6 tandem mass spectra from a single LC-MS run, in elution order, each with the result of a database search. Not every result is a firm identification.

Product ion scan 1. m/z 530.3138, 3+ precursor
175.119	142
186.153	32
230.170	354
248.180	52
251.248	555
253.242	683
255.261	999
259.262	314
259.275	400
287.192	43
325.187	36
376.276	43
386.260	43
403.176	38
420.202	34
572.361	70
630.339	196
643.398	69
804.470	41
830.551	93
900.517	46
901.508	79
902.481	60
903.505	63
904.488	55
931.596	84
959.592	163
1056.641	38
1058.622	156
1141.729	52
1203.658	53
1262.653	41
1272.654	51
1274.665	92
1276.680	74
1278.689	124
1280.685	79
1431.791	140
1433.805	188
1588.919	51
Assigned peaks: intact tag at 230.170, y5 at 630.339, b5 at 959.592, y1 at 175.119, b4 at 830.551, a5 at 931.596, precursor at 1588.919, b2 at 386.260, b1 at 287.192, y3-NH3 at 403.176, b6 at 1056.641, y3 at 420.202
Match: (tmt)-GVSK(tmt)EPINMR, good, 90%
Monoisotopic mass: 1587.9172 Da | Mass error: +1.5 ppm

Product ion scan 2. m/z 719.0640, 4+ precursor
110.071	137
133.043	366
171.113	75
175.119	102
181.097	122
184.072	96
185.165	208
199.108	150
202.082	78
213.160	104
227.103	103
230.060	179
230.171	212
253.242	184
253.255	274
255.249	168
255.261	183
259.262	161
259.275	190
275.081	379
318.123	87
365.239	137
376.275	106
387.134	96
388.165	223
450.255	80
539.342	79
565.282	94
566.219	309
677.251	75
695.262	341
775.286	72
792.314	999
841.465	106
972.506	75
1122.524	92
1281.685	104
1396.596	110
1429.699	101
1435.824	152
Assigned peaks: y6 at 792.314, immonium C(cam) at 133.043, y5 at 695.262, y4 at 566.219, intact tag at 230.171, immonium H at 110.071, b9 at 1396.596, y1 at 175.119, int. C(cam)PE at 387.134, y2-NH3 at 318.123, y5-H2O at 677.251, y6-NH3 at 775.286
Match: (tmt)-C(cam)NLFC(cam)HDGYILGANGC(cam)PEC(cam)AC(cam)R, tentative, 60%; something unlisted, tentative, 40%

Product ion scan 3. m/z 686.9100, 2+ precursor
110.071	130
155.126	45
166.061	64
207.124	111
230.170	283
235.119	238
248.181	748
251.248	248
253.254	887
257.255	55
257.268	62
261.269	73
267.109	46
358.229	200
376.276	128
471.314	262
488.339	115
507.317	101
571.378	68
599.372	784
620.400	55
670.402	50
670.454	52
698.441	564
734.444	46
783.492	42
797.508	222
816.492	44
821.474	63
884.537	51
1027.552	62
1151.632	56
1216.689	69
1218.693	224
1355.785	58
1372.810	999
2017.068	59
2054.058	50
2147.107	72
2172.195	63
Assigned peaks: precursor at 1372.810, intact tag at 230.170, b6 at 884.537, b4 at 670.402, y7 at 816.492, b5 at 783.492
Match: (tmt)-NNVLITISNR, good, 90%
Monoisotopic mass: 1371.8037 Da | Mass error: +1.3 ppm | From protein: Obscurin-RhoGEF (MGAL_10B050380, A0A8B6D3Z8)

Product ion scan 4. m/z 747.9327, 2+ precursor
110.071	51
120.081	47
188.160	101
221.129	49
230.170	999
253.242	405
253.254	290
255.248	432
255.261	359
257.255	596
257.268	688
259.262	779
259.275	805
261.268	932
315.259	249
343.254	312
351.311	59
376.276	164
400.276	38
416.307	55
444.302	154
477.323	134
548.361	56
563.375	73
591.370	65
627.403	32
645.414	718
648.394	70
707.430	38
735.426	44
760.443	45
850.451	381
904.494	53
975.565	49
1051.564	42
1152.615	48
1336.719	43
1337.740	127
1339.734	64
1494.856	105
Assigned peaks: intact tag at 230.170, y4 at 645.414, b6 at 850.451, b1 at 343.254, a1 at 315.259, y1 at 376.276, b2 at 444.302, y2 at 477.323, precursor at 1494.856, a3 at 563.375, b4 at 648.394, b3 at 591.370, y3 at 548.361, a2 at 416.307, y7 at 904.494, y9 at 1152.615, immonium F at 120.081, y5 at 760.443, b5 at 735.426, y8 at 1051.564, a5 at 707.430, y4-H2O at 627.403
Match: (tmt)-LTFGSDPATK(tmt), firm, 99%
Monoisotopic mass: 1493.8495 Da | Mass error: +0.9 ppm | From protein: THAP4-like heme-binding domain-containing protein (MGAL_10B048339, A0A8B6FBS2)

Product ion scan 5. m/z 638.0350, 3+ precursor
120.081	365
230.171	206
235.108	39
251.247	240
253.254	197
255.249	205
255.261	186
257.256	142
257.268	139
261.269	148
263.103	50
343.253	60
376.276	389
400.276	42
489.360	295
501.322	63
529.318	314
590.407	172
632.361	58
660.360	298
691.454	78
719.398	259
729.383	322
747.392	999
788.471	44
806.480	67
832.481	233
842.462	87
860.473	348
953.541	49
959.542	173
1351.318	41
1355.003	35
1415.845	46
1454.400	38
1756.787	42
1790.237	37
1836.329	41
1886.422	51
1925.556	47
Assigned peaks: b5 at 747.392, y1 at 376.276, immonium F at 120.081, b6 at 860.473, b5-H2O at 729.383, b3 at 529.318, b4 at 660.360, y2 at 489.360, a5 at 719.398, a6 at 832.481, intact tag at 230.171, b7 at 959.542, y3 at 590.407, b6-H2O at 842.462, y4 at 691.454, y5 at 806.480, a3 at 501.322, b1 at 343.253, precursor-NH3^3+ at 632.361, int. FD at 263.103, y6 at 953.541, y5-H2O at 788.471, b2 at 400.276, int. FD-CO at 235.108
Match: (tmt)-LGEMSIVFDTTLK(tmt), firm, 99%
Monoisotopic mass: 1911.0793 Da | Mass error: +2.0 ppm | From protein: VWFD domain-containing protein (MGAL_10B092382A, A0A8B6HNF8)

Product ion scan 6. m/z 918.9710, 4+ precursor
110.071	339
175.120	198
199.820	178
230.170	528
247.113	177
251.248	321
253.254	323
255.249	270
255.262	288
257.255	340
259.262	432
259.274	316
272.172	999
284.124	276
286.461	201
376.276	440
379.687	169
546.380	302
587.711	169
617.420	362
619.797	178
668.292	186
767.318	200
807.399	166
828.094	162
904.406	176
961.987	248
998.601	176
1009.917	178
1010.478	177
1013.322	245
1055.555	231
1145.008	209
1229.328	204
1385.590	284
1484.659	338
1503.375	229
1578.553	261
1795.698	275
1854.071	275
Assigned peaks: intact tag at 230.170, y1 at 376.276, y4 at 617.420, immonium H at 110.071, b11 at 1484.659, y3 at 546.380, b10 at 1385.590, int. PAD at 284.124, b15^2+ at 1010.478, b13^2+ at 904.406
Match: (tmt)-FC(cam)SFEGANENVWHVLEVNPNSPADLAGLK(tmt), good, 90%
Monoisotopic mass: 3671.8448 Da | Mass error: +2.7 ppm | From protein: PDZ GRASP-type domain-containing protein (MGAL_10B008365, A0A8B6BRR1)

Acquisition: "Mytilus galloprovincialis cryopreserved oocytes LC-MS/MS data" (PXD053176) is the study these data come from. Species of origin: Mytilus galloprovincialis. The sample: material: oocytes; multiplexed conditions: seawater control, DMSO 1.5 M, ethylene glycol 1.5 M, each cryoprotectant with flash freezing or monitored slow freezing; fraction: 6. Proteolysis: trypsin. Spectrometer: LTQ Orbitrap Elite.